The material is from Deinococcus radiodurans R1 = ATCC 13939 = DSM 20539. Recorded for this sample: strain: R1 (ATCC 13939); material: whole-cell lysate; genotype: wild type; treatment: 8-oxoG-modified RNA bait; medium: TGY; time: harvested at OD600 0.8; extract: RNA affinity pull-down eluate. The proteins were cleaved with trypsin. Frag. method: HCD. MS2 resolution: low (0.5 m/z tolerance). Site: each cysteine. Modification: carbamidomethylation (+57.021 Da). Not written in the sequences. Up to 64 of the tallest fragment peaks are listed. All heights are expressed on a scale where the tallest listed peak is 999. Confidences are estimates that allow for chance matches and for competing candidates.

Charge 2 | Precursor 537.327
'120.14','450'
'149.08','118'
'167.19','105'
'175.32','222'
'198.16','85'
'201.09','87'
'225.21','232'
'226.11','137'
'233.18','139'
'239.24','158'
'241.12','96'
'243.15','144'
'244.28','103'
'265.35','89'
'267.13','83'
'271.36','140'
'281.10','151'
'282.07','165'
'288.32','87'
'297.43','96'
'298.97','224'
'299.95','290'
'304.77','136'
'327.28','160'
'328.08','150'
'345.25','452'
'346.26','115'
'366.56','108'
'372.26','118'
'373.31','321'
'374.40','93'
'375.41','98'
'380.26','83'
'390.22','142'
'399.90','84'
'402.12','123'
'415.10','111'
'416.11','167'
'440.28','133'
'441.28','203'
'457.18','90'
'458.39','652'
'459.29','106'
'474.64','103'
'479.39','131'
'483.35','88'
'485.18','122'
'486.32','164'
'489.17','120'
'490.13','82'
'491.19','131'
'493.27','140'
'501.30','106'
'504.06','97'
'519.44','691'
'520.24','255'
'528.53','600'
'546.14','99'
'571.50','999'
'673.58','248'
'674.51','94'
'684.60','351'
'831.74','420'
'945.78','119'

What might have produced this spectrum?
QNFILLGLR (confident, 99%)

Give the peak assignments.
y1 at 175.32, y2 at 288.32, y3 at 345.25, y4 at 458.39, y5 at 571.50, y6 at 684.60, y7 at 831.74, y8 at 945.78, b2 at 243.15, b3 at 390.22, y3-H2O at 327.28, b2-H2O at 225.21, b3-H2O at 372.26, b3-NH3 at 373.31, b4-NH3 at 486.32, precursor-H2O²⁺ at 528.53, Imm-F at 120.14, b3-NH3 13C at 374.40, y4 13C at 459.29

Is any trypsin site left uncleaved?
There are none.

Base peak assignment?
The ion y5 gives the peak at m/z 571.50; it corresponds to the last 5 residues (LLGLR), charge 1+.

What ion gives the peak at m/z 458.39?
That's y4 at m/z 458.39, in other words the last 4 residues (LGLR), charge 1+.